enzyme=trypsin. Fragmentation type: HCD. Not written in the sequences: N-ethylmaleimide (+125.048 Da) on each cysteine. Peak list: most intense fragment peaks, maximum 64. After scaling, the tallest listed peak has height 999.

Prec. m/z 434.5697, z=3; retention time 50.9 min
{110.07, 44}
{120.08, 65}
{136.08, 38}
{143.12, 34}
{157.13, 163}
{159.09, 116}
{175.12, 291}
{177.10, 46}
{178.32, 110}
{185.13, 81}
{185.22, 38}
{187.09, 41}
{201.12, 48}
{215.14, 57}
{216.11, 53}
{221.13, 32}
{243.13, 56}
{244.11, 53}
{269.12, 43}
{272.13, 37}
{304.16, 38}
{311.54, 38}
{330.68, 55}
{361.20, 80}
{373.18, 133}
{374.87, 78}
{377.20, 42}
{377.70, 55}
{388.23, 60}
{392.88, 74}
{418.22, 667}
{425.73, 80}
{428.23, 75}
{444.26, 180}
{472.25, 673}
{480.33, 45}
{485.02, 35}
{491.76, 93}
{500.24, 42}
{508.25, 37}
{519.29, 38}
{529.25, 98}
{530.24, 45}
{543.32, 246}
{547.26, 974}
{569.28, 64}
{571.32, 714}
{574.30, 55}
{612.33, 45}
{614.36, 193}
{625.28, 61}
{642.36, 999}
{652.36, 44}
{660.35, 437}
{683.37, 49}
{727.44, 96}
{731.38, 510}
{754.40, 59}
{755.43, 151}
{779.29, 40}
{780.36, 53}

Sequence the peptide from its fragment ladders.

For precursor m/z 434.5697 and charge 3+: neutral mass 1300.687 Da.

y series from the C-terminal end, starting value H2O + H+ (19.018):
y1 175.12: +156.10 = R
y2 361.20: +186.08 = W
y3 418.22: +57.02 = G
y4 547.26: +129.04 = maybe E
y5 660.35: +113.09 = L/I
y6 731.38: +71.03 = A
MH+ minus the last y ion: 570.31 = an unresolved gap

b series (read from the N-terminus; start 1.007, a proton):
b2 272.13: +271.12 = possibly D + R
b3 373.18: +101.05 = T
b4 472.25: +99.07 = V
b5 571.32: +99.07 = V
b6 642.36: +71.04 = A
b7 755.43: +113.07 = L/I

Sequence with mass gaps: {271.12}TVVAL{129.04}GWR. I and L are not distinguished.

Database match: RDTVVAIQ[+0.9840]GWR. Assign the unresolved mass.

RD weighs 271.128, for the gap of 271.12.
Q[+0.9840] weighs 129.043, for the gap of 129.04.
Total: 1300.689 Da calculated, 1300.687 Da from the precursor.

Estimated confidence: 0.99
Labelled peaks:
157.13 → int. AI-CO
159.09 → imm W
175.12 → y1
185.13 → int. AI
201.12 → int. TV
215.14 → int. IQ[+0.9840]-CO
216.11 → int. GW-CO
243.13 → int. IQ[+0.9840]
244.11 → int. GW
272.13 → b2
330.68 → y5²⁺
361.20 → y2
373.18 → b3
418.22 → y3
444.26 → a4
472.25 → b4
529.25 → y4-H2O
530.24 → y4-NH3
543.32 → a5
547.26 → y4
571.32 → b5
614.36 → a6
642.36 → b6
660.35 → y5
727.44 → a7
731.38 → y6
755.43 → b7